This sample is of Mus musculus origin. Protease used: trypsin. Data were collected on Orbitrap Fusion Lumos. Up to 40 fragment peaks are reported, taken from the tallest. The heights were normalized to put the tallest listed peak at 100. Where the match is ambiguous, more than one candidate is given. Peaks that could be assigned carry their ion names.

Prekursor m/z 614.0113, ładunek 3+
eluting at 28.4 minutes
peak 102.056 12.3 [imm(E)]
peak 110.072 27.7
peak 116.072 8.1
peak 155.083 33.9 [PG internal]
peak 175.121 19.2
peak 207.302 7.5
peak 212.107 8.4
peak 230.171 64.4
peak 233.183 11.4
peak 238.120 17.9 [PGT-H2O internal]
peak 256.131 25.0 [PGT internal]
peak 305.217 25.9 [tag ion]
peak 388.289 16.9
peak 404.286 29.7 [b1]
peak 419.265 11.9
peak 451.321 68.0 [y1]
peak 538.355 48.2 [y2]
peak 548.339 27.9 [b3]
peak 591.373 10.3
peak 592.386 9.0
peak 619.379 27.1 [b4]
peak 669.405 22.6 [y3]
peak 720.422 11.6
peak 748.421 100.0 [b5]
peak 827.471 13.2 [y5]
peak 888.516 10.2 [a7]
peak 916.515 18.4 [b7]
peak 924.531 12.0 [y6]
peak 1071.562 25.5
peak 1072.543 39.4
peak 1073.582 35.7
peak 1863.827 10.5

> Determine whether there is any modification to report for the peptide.
Yes, report a TMTpro tag on the N-terminus and a TMTpro tag on K13.

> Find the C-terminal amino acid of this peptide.
K = lysine.

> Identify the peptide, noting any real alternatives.
[+304.2071]-VSGAEPAPGTMSK[+304.2071]
Confidence in the match: secure, 99%

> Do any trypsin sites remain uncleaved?
Zero.

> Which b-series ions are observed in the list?
b1, b3, b4, b5 and b7.